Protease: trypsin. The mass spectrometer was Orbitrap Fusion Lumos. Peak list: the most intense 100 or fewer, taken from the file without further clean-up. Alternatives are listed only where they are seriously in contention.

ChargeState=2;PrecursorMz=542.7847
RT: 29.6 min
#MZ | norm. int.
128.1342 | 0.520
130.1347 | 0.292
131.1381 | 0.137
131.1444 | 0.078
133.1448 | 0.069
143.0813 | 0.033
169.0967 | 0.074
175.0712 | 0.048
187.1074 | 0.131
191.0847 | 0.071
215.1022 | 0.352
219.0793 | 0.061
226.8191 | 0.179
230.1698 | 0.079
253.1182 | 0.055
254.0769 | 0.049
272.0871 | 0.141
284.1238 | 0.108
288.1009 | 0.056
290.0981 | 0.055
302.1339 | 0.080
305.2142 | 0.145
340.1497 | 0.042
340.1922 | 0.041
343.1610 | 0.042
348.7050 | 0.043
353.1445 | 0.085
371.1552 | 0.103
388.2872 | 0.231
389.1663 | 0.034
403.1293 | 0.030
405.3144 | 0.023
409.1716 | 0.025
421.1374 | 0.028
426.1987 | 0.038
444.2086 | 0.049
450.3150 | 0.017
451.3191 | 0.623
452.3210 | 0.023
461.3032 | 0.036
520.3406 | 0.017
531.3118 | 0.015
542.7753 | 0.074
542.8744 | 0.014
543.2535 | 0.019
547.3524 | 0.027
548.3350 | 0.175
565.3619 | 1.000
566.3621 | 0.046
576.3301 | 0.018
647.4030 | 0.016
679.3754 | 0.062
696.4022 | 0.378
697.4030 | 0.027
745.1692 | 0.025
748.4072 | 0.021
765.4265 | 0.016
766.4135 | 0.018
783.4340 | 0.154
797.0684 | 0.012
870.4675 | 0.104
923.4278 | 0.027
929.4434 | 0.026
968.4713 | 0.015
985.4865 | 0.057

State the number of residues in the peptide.
The peptide is 7 residues long.

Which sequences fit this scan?
#1 VDSSMNK[+304.2071] (99%)

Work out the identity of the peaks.
reporter ion = 128.1342; reporter ion = 130.1347; reporter ion = 131.1381; reporter ion = 131.1444; reporter ion = 133.1448; SS internal = 175.0712; a2 = 187.1074; SM-CO internal = 191.0847; b2 = 215.1022; SM internal = 219.0793; DSS-H2O internal = 272.0871; b3-H2O = 284.1238; DSS internal = 290.0981; b3 = 302.1339; intact tag = 305.2142; b4-H2O = 371.1552; b4 = 389.1663; DSSM internal = 421.1374; y1 = 451.3191; y1 iso1 = 452.3210; y2-H2O = 547.3524; y2-NH3 = 548.3350; y2 = 565.3619; y2 iso1 = 566.3621; y3-NH3 = 679.3754; y3 = 696.4022; y3 iso1 = 697.4030; y4-H2O = 765.4265; y4-NH3 = 766.4135; y4 = 783.4340; y5 = 870.4675; y6-NH3 = 968.4713; y6 = 985.4865